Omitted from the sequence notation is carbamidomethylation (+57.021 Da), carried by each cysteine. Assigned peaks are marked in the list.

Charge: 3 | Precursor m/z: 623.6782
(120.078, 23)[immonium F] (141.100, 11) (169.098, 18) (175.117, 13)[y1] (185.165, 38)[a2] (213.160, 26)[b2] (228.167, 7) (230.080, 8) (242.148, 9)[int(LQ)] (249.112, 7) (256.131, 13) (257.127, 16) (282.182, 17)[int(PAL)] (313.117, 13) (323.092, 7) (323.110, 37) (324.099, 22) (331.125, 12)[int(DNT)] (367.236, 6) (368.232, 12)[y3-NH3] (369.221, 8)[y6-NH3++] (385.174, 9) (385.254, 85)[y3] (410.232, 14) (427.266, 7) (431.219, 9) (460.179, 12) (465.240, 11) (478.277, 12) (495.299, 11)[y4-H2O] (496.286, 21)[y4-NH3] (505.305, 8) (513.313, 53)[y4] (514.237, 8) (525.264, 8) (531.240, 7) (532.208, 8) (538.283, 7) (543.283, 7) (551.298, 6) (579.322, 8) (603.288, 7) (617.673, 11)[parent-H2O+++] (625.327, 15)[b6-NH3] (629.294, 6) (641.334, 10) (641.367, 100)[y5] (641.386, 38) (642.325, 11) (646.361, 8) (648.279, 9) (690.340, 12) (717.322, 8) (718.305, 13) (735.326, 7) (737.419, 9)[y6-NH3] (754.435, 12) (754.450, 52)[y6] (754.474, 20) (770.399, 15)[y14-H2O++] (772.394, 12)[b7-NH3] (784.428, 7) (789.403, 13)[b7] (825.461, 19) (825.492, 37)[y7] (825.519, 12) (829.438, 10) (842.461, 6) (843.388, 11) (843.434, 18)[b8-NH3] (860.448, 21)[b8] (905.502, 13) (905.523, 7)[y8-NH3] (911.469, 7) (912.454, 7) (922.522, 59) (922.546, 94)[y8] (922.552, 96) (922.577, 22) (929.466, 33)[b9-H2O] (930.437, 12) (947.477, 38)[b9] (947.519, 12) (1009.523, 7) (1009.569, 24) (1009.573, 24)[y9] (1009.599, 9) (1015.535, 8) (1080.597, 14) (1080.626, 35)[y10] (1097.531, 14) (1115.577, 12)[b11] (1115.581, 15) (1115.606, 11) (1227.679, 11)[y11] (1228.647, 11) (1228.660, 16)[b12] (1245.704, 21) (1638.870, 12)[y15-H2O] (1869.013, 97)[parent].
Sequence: VLVDNTFASPALQQPLR (0.99)
Mods: none
Monoisotopic mass: 1868.0156 Da
Explained intensity: 53%
Bonds covered: 11 of 16
Neutral mass: 1868.013 Da
Residues the ladder does not order: V1-L2, V3-T6, P15-L16

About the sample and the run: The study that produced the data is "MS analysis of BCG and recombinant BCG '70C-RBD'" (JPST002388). The protease here was trypsin. Analysis was carried out on TripleTOF 5600.